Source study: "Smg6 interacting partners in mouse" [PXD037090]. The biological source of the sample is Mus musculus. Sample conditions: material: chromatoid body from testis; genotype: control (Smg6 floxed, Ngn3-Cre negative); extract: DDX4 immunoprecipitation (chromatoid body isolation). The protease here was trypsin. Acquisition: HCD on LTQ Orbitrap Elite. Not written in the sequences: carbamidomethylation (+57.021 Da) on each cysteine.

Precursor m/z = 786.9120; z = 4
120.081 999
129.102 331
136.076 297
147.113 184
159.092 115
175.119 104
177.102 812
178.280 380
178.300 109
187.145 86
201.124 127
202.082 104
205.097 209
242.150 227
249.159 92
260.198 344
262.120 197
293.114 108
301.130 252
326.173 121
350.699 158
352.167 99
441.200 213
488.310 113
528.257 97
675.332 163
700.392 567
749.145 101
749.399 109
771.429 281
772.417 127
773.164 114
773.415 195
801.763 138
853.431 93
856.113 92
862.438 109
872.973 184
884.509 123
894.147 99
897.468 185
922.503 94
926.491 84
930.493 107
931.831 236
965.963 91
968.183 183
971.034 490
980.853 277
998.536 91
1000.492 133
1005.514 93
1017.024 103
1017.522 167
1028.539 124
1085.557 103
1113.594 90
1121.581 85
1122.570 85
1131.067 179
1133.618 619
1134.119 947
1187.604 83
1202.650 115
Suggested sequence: GFFNIYHPLDPVAYRLEPMIAPDLDLK, probability 99%
Theoretical neutral mass: 3143.6154 Da
Precursor error: +1.1 ppm
Explained intensity: 71%
Bond coverage: 16 of 26
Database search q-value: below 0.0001
Source protein: SEC23-interacting protein (Sec23ip, Q6NZC7)
Annotation: F immonium = 120.081, y20++ 13C = 1134.119, a2 = 177.102, y20++ = 1133.618, y6 = 700.392, y17++ = 971.034, y2 = 260.198, y1-H2O = 129.102, Y immonium = 136.076, y7 = 771.429, y25+++ = 980.853, int. YH = 301.130, y24+++ = 931.831, int. PDLD = 441.200, b2 = 205.097, int. FN = 262.120, y15++ = 872.973, y1 = 147.113, b19++ = 1131.067, b17++ 13C = 1017.522, y6++ = 350.699, y21+++ = 801.763, y18++ = 1028.539, y8 = 884.509, int. PLD = 326.173, y4 = 488.310, b17++ = 1017.024, b3 = 352.167, int. NIYH = 528.257, y16++ = 922.503, y22+++ = 856.113, y9-NH3 = 998.536, b19-NH3++ = 1122.570, b20++ = 1187.604